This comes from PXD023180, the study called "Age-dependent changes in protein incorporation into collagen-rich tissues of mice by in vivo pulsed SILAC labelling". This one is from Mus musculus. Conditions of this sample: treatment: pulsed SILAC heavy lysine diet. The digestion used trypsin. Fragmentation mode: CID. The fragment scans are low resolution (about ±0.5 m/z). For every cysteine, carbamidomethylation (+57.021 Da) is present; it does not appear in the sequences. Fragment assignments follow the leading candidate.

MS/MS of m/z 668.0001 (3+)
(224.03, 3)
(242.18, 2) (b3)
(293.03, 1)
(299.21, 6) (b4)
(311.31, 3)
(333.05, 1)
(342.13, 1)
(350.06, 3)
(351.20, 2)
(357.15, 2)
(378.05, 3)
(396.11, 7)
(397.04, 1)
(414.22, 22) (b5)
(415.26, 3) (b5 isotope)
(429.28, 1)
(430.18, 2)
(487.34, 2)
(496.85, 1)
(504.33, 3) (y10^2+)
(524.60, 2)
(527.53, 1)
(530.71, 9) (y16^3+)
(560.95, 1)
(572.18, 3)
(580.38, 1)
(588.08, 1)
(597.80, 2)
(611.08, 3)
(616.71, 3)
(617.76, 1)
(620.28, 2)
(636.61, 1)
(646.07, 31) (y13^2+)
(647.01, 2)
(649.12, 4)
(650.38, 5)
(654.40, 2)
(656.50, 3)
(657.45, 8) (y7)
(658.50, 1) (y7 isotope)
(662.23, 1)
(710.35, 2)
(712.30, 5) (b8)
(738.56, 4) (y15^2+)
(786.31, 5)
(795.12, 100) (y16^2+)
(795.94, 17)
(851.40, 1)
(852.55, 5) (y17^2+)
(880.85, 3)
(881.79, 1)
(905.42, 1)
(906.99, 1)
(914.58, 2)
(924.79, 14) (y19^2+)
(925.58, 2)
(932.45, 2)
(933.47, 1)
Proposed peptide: GPSGDP[Oxidation]GKPGERGHP[Oxidation]GLAGAR
Assignment confidence: 75%
Other candidates: another sequence or form (confidence 25%)